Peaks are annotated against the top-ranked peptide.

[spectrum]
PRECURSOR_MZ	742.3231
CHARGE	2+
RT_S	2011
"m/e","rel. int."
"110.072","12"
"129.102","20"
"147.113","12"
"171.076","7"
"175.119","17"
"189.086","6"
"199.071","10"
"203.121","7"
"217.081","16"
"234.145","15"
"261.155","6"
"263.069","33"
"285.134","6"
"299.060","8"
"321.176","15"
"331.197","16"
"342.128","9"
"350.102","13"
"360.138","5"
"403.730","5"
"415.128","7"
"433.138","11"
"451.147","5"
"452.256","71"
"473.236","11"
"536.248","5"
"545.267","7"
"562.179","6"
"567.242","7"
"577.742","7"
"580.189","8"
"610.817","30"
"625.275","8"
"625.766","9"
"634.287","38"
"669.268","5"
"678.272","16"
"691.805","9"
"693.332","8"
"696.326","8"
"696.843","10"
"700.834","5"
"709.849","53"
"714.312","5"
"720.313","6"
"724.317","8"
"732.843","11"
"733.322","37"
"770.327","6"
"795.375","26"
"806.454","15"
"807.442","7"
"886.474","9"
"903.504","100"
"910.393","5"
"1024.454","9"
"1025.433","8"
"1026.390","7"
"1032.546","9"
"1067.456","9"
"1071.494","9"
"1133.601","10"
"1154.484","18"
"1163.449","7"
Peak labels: nothing assigned
Ranked matches: unassigned

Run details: Species in the dataset: Homo sapiens and Mus musculus. Proteolysis: trypsin. The mass spectrometer used for acquisition was Q Exactive.